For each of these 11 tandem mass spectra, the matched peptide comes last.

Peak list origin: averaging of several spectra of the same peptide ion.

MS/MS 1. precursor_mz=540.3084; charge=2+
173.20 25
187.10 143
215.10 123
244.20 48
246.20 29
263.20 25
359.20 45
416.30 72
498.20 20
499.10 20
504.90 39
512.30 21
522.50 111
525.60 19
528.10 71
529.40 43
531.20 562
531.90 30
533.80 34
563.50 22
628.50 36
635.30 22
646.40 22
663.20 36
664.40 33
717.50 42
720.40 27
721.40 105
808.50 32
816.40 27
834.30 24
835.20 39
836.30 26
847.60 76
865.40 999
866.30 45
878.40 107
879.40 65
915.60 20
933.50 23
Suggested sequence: TLGSGTFAVVK (99%)
Chemical formula: C49H82N12O15
Source protein: Serine/threonine-protein kinase cds1 (cds1, Q09170)
Organism: Schizosaccharomyces pombe
Ions assigned: 187.10 = a_2, 215.10 = b_2, 244.20 = a_3, 246.20 = y_2, 359.20 = b_4, 531.20 = prec-H2O(2+), 563.50 = y_5, 717.50 = b_8-H2O, 721.40 = y_7, 808.50 = y_8, 816.40 = b_9-H2O, 834.30 = b_9, 865.40 = y_9, 866.30 = y_9+i, 915.60 = b_10-H2O, 933.50 = b_10

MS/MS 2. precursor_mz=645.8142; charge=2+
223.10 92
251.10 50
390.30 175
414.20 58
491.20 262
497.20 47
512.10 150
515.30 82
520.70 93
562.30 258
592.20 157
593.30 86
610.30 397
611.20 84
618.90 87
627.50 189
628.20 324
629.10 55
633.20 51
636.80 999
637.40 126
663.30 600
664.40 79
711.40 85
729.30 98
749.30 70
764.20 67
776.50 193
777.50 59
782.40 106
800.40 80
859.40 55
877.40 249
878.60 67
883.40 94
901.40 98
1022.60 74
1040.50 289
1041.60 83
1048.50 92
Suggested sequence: SYYTLTATNEK (99%)
Chemical formula: C57H87N13O21
Source protein: mRNA export factor elf1 (elf1, O14134)
Organism: Schizosaccharomyces pombe
Ions assigned: 223.10 = a_2, 251.10 = b_2, 390.30 = y_3, 414.20 = b_3, 491.20 = y_4, 497.20 = b_4-H2O, 515.30 = b_4, 520.70 = y_9(2+), 562.30 = y_5, 610.30 = b_5-H2O, 611.20 = b_5-H2O+i, 628.20 = b_5, 629.10 = b_5+i, 636.80 = prec-H2O(2+), 663.30 = y_6, 664.40 = y_6+i, 711.40 = b_6-H2O, 729.30 = b_6, 776.50 = y_7, 777.50 = y_7+i, 782.40 = b_7-H2O, 800.40 = b_7, 859.40 = y_8-H2O, 877.40 = y_8, 878.60 = y_8+i, 883.40 = b_8-H2O, 901.40 = b_8, 1022.60 = y_9-H2O, 1040.50 = y_9, 1041.60 = y_9+i

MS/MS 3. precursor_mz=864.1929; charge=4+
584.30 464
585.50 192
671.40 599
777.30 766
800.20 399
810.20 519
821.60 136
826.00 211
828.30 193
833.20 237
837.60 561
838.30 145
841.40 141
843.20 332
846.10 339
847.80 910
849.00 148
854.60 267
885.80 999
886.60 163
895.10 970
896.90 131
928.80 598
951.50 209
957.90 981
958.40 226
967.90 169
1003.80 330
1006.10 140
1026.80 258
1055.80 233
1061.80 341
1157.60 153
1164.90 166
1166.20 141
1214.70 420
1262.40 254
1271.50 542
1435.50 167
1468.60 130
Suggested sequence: VDNVDTSDLAAFEAALRPDTNLVLIESPTNPR (90%)
Chemical formula: C149H241N41O53
Source protein: Cystathionine beta-lyase (str3, O94350)
Organism: Schizosaccharomyces pombe
Ions assigned: 584.30 = y_5, 671.40 = y_6, 800.20 = y_7, 828.30 = b_8-H2O, 846.10 = b_8, 895.10 = b_17(2+), 967.90 = y_17(2+), 1003.80 = y_18(2+), 1164.90 = b_22(2+), 1214.70 = b_23(2+), 1262.40 = b_24-H2O(2+), 1271.50 = b_24(2+)

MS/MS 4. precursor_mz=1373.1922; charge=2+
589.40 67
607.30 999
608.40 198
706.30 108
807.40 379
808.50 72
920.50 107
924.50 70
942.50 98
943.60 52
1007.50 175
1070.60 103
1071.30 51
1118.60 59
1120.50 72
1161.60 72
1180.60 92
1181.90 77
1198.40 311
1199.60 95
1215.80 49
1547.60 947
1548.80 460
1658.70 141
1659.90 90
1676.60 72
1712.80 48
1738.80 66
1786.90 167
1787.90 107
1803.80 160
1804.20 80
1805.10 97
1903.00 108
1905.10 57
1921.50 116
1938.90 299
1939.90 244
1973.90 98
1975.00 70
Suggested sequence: YFISGGFAVQQPSNELSITVPEAYK (99%)
Chemical formula: C127H189N29O39
Source protein: ATP synthase subunit delta, mitochondrial (atp16, Q9P6R6)
Organism: Schizosaccharomyces pombe
Ions assigned: 589.40 = y_5-H2O, 607.30 = y_5, 608.40 = y_5+i, 706.30 = y_6, 807.40 = y_7, 808.50 = y_7+i, 920.50 = y_8, 924.50 = b_9-H2O, 942.50 = b_9, 943.60 = b_9+i, 1007.50 = y_9, 1070.60 = b_10, 1120.50 = y_10, 1161.60 = y_22(2+), 1180.60 = b_11-H2O, 1198.40 = b_11, 1199.60 = b_11+i, 1547.60 = y_14, 1658.70 = y_15-NH3, 1738.80 = b_16, 1786.90 = y_16-NH3, 1787.90 = y_16-NH3+i, 1803.80 = y_16, 1903.00 = y_17, 1938.90 = b_18, 1939.90 = b_18+i, 1973.90 = y_18, 1975.00 = y_18+i

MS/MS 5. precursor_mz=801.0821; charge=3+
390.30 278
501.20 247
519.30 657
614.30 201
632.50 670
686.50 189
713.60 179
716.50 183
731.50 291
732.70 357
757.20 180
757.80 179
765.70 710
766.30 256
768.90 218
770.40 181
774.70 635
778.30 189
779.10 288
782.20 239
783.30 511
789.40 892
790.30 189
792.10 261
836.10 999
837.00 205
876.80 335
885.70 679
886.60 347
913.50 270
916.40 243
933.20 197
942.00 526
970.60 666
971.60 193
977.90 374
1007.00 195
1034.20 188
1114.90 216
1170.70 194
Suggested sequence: TSQIQQANVSISDLNAVLENTR (90%)
Chemical formula: C99H169N31O38
Source protein: V-type proton ATPase subunit a (vph1, O13742)
Organism: Schizosaccharomyces pombe
Ions assigned: 390.30 = y_3, 519.30 = y_4, 632.50 = y_5, 686.50 = b_6, 716.50 = y_13(2+), 731.50 = y_6, 757.20 = y_14-H2O(2+), 765.70 = y_14(2+), 836.10 = b_16(2+), 876.80 = b_17-H2O(2+), 885.70 = b_17(2+), 933.20 = b_18-H2O(2+), 942.00 = b_18(2+), 970.60 = b_9, 971.60 = b_9+i, 1007.00 = b_19(2+), 1034.20 = y_19-H2O(2+), 1170.70 = b_11

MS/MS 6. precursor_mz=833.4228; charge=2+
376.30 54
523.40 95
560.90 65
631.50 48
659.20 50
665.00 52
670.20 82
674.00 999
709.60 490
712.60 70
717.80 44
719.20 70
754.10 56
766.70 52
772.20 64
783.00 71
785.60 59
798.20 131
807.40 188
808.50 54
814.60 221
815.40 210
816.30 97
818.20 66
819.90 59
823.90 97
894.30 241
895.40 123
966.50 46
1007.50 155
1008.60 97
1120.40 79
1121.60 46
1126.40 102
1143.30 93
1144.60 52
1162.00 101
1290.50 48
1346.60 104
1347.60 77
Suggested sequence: TFAPEILSHFFSNR (99%)
Chemical formula: C78H112N20O21
Source protein: GTPase activating protein Gyp51 (gyp51, Q10496)
Organism: Schizosaccharomyces pombe
Ions assigned: 376.30 = y_3, 523.40 = y_4, 560.90 = y_9(2+), 659.20 = b_6, 670.20 = y_5, 674.00 = y_11(2+), 709.60 = y_12(2+), 772.20 = b_7, 783.00 = y_13(2+), 807.40 = y_6, 808.50 = y_6+i, 894.30 = y_7, 895.40 = y_7+i, 1007.50 = y_8, 1008.60 = y_8+i, 1120.40 = y_9, 1121.60 = y_9+i, 1143.30 = b_10, 1290.50 = b_11, 1346.60 = y_11, 1347.60 = y_11+i

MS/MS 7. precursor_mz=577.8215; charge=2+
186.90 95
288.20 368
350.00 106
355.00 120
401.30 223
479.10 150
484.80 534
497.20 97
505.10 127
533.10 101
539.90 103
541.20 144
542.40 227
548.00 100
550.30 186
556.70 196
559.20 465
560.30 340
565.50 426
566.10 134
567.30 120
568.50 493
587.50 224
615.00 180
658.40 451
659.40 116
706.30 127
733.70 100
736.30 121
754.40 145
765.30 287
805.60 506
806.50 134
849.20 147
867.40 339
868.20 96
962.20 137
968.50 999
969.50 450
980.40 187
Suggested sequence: SVYFAWLLR (99%)
Chemical formula: C58H83N13O12
Source protein: Cell division control protein 73 (cdc73, Q9UUE7)
Organism: Schizosaccharomyces pombe
Ions assigned: 288.20 = y_2, 401.30 = y_3, 484.80 = y_7(2+), 497.20 = b_4, 550.30 = b_5-H2O, 568.50 = prec-H2O(2+), 587.50 = y_4, 658.40 = y_5, 659.40 = y_5+i, 736.30 = b_6-H2O, 754.40 = b_6, 805.60 = y_6, 806.50 = y_6+i, 867.40 = b_7, 968.50 = y_7, 969.50 = y_7+i, 980.40 = b_8

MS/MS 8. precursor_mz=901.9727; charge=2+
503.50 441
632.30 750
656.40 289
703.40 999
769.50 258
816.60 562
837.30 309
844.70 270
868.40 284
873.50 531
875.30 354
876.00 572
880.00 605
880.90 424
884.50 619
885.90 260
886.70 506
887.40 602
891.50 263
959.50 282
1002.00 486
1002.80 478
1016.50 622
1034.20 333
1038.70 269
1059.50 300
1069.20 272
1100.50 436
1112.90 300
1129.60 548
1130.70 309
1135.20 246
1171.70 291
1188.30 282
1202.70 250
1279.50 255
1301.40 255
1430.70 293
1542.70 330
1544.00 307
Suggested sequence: VDSATSILEALAEELNK (99%)
Chemical formula: C77H131N19O30
Source protein: Autophagy-related protein 17 (atg17, O42651)
Organism: Schizosaccharomyces pombe
Ions assigned: 503.50 = y_4, 632.30 = y_5, 656.40 = b_7-H2O, 703.40 = y_6, 769.50 = b_8-H2O, 816.60 = y_7, 887.40 = y_8, 959.50 = a_10, 1016.50 = y_9, 1100.50 = b_11, 1129.60 = y_10, 1130.70 = y_10+i, 1171.70 = b_12, 1430.70 = y_13, 1542.70 = b_15

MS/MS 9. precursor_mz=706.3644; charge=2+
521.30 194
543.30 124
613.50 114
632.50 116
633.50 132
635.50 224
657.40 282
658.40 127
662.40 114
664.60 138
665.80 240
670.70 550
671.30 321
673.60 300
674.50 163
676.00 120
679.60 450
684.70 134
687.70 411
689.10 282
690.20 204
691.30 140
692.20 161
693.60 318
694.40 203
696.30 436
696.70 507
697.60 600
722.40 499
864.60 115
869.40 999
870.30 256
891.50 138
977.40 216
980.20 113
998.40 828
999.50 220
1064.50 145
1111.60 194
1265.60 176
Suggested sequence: VSNLEFSNFNLK (99%)
Chemical formula: C64H98N16O20
Source protein: Tip elongation aberrant protein 1 (tea1, P87061)
Organism: Schizosaccharomyces pombe
Ions assigned: 521.30 = y_4, 543.30 = b_5, 613.50 = y_10(2+), 697.60 = prec-H2O(2+), 722.40 = y_6, 869.40 = y_7, 870.30 = y_7+i, 891.50 = b_8, 998.40 = y_8, 999.50 = y_8+i, 1111.60 = y_9, 1265.60 = b_11

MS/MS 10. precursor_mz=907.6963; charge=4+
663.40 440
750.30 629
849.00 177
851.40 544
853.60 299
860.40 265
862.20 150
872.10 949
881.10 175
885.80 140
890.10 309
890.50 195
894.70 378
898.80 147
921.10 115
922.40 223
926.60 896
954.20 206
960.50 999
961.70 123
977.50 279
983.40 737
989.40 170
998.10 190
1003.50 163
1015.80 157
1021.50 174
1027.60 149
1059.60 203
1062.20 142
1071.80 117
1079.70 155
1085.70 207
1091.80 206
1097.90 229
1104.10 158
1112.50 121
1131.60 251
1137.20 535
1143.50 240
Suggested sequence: TVTLDQAQTAASTVTGLHPIYM(ox)DFQATSPLDYR (90%)
Chemical formula: C159H247N41O54S
Source protein: Probable cysteine desulfurase, mitochondrial (SPBC21D10.11c, O74351)
Organism: Schizosaccharomyces pombe
Ions assigned: 663.40 = y_5, 750.30 = y_6, 851.40 = y_7, 898.80 = b_18(2+), 922.40 = y_8, 1003.50 = b_20(2+)

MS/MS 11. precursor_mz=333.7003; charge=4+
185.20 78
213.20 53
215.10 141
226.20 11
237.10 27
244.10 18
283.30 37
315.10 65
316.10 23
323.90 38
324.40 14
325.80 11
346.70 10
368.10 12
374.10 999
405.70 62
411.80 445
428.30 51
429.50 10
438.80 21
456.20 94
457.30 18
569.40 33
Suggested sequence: VLSRPDVHALPK (99%)
Chemical formula: C60H102N18O16
Source protein: Prohibitin-2 (phb2, O94550)
Organism: Schizosaccharomyces pombe
Ions assigned: 185.20 = a_2, 213.20 = b_2, 215.10 = y_4(2+), 283.30 = y_5(2+), 374.10 = y_10(3+), 411.80 = y_11(3+), 428.30 = y_4, 438.80 = y_8(2+), 456.20 = b_4, 457.30 = b_4+i

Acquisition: Source species: Schizosaccharomyces pombe. Precursors were fragmented using CID. Expect fragment mass errors of up to 0.5 m/z.